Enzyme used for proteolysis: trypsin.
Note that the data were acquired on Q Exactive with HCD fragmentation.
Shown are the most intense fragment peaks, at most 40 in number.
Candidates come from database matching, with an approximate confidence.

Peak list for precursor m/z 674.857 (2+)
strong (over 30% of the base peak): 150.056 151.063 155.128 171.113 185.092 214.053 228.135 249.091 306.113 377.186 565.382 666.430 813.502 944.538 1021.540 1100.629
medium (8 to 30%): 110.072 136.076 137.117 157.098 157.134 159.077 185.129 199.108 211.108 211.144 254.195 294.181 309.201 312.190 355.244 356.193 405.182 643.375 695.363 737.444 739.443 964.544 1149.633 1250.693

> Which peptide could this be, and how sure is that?
TM(ox)GVMFTPLTVK(+8) [99%]

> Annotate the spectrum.
137.117 y1-H2O, 155.128 y1, 185.092 b2-CH4SO, 249.091 b2, 254.195 y2, 294.181 int TPL-H2O, 306.113 b3, 312.190 int TPL, 355.244 y3, 377.186 a4, 405.182 b4, 565.382 y5, 666.430 y6, 813.502 y7, 944.538 y8, 1100.629 y10

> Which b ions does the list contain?
b2, b3 and b4.

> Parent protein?
Eukaryotic translation initiation factor 3 subunit F (EIF3F, O00303), residues 227 to 238.